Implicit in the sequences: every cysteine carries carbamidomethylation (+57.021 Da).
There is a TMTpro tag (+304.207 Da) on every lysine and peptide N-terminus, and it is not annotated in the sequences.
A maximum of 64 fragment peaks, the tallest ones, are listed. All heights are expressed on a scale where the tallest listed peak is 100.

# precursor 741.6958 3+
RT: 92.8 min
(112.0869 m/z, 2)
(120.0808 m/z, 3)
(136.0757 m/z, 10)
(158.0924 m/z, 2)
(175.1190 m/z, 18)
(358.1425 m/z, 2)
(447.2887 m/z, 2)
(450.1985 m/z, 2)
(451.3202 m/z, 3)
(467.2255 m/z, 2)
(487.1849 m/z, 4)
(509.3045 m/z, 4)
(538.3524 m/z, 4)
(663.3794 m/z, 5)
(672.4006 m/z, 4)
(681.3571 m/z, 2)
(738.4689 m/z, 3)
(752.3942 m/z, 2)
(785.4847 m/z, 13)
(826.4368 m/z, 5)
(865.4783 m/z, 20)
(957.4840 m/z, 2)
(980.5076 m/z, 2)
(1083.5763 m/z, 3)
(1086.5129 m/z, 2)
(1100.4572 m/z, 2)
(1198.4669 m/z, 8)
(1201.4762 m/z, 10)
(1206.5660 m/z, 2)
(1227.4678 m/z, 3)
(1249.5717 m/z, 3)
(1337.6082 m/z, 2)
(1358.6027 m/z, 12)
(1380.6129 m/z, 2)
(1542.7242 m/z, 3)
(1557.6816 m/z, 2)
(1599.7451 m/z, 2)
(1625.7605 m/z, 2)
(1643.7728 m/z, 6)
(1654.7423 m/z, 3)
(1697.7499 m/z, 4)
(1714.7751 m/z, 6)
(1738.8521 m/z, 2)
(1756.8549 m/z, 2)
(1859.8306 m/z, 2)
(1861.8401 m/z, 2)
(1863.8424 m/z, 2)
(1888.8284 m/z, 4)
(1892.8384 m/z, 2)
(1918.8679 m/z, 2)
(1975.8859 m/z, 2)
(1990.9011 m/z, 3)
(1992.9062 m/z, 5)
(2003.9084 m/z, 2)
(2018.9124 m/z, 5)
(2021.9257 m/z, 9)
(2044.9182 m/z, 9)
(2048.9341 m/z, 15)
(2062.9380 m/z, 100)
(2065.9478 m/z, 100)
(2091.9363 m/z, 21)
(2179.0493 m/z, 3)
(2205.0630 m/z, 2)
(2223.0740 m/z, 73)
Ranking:
* GFPGYMYTDLATIYER plus a sodium ion in place of a proton (+21.982 Da), site not determined 90%
Neutral mass: 2222.066 Da
Assignments:
ion	m/z
y1	175.1190
y3	467.2255
y5	681.3571
y6	752.3942
y7	865.4783
y14	1714.7751
y15	1861.8401
b2	509.3045
b4	663.3794
b5	826.4368
b6	957.4840
b9	1358.6027
b11	1542.7242
b12	1643.7728
b13	1756.8549
y1-NH3	158.0924
y3-NH3	450.1985
y9-NH3	1086.5129
y10-NH3	1249.5717
y11-NH3	1380.6129
y14-NH3	1697.7499
b12-H2O	1625.7605
b13-H2O	1738.8521
p	2223.0740
R-NH3 immonium	112.0869
F immonium	120.0808
Y immonium	136.0757

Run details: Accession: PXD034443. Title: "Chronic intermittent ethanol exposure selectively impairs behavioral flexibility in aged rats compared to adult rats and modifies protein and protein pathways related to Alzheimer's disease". The sample was prepared from Rattus norvegicus. Experimental condition: material: hippocampus; time: aged (70 weeks old at start); tmt mix: ethanol gavage and water gavage rats; fraction: 7. Cleaved with trypsin. Note that the instrument was Q Exactive HF.